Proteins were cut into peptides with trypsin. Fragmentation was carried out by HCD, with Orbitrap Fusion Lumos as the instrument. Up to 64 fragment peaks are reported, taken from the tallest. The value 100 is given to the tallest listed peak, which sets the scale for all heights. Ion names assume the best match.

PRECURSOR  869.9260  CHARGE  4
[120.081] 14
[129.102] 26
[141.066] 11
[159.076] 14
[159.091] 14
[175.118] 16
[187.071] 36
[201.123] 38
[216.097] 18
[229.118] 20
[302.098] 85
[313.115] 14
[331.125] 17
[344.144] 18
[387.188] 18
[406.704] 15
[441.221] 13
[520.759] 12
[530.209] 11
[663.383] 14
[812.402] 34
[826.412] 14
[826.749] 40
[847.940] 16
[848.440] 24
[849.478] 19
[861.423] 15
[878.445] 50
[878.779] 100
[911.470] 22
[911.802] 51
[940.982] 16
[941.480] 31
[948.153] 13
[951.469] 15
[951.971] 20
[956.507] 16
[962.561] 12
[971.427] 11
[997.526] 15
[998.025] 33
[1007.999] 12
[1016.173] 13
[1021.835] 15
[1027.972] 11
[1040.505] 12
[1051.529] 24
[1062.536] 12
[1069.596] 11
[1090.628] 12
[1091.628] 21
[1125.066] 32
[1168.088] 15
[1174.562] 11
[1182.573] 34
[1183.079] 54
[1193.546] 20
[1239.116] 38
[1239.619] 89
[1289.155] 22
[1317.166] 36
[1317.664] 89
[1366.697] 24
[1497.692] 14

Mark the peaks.
120.081 imm. F, 159.076 a2, 175.118 y1, 187.071 b2, 302.098 b3, 313.115 internal DSQ-H2O, 331.125 internal DSQ, 344.144 internal DLD, 406.704 y7^2+, 441.221 y3, 520.759 y9^2+, 530.209 b5, 812.402 y7, 826.412 y21^3+, 826.749 y21^3+ M+1, 861.423 y15-NH3^2+, 878.445 y23^3+, 878.779 y23^3+ M+1, 911.470 y24^3+, 911.802 y24^3+ M+1, 951.469 y16^2+, 951.971 y16^2+ M+1, 1040.505 y9, 1051.529 y18^2+, 1125.066 y19^2+, 1182.573 y20^2+, 1183.079 y20^2+ M+1, 1239.116 y21^2+, 1239.619 y21^2+ M+1, 1317.166 y23^2+, 1317.664 y23^2+ M+1, 1366.697 y24^2+, 1497.692 y13

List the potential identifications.
GEDLDSQVGVIDFSLYLKDVQDLDGGKEHER, probability 0.99

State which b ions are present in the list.
b2, b3 and b5.